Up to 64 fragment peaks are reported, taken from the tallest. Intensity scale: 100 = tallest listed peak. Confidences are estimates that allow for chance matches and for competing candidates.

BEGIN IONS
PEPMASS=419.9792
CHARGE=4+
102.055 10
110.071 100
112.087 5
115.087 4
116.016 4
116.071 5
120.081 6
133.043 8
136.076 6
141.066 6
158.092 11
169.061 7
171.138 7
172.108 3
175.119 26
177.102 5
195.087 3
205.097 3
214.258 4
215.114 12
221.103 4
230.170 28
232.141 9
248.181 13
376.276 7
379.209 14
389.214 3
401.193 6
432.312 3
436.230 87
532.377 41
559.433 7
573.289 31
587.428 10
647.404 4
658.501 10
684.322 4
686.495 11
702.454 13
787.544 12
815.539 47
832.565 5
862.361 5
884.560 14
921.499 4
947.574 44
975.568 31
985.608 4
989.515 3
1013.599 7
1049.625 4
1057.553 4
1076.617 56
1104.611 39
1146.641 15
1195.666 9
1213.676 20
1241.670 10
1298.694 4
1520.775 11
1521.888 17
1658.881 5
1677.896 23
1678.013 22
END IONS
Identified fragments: y1 +R = 175.119; y2 +G = 232.141; y3 +F = 379.209; y4 +G = 436.230; y5 +H = 573.289; y7 +C(+57.02)E = 862.361; b1 +(+229.16)-K(+229.16) = 587.428; b2 +V = 686.495; b3 +E = 815.539; b4 +C(+57.02) = 975.568; b5 +E = 1104.611; b6 +H = 1241.670; b7 +G = 1298.694; y1-NH3 = 158.092; y2-NH3 = 215.114; y6-H2O = 684.322; a1 = 559.433; a2 = 658.501; a3 = 787.544; a4 = 947.574; a5 = 1076.617; a6 = 1213.676; GF-CO internal = 177.102; HG internal = 195.087; GF internal = 205.097; imm(E) = 102.055; imm(H) = 110.071; imm(R-NH3) = 112.087; imm(F) = 120.081; imm(C(cam)) = 133.043; tag ion = 230.170
Leading candidate: (+229.16)-K(+229.16)VEC(+57.02)EHGFGR
Certainty: 99%
PTMs: a TMT 6/10/11-plex tag on the N-terminus, a TMT 6/10/11-plex tag on K1 and carbamidomethylation on C4; Molecular formula: C67[13C]8H119N19[15N]2O20S; Calculated monoisotopic mass: 1675.8870 Da; Mass error: +0.4 ppm; Share of listed intensity explained: 70%; Cleavages seen: 9 of 9; Precursor neutral mass: 1675.888 Da

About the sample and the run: In terms of species, the sample is from Homo sapiens. The sample was digested using trypsin. The mass spectrometer was Q Exactive HF-X. Processing: isotope clusters collapsed and converted to charge 1; other peaks left as measured.